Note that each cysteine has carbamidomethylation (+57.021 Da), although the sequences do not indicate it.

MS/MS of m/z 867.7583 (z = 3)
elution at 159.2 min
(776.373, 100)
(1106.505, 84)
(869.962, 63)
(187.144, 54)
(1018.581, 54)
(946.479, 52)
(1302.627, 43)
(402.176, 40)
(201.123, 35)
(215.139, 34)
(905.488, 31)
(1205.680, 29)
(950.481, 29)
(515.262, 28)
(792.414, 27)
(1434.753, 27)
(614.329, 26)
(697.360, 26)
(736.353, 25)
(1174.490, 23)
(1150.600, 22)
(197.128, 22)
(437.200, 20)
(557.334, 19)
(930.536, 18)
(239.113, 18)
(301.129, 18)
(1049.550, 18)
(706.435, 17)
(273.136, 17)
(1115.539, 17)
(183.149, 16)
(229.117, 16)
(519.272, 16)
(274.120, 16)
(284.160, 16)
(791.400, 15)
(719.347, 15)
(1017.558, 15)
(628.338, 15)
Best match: TPIIFVLSNQSNLGECTSQMAYK, 55%; else none of these, 45%
Observed mass: 2600.253 Da
Labelled peaks:
1174.490	y10

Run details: Sample source (organism): Schistosoma mansoni. Sample details: material: male head; time: adult, 45 days after mouse infection; sex: male. Digestion enzyme: trypsin.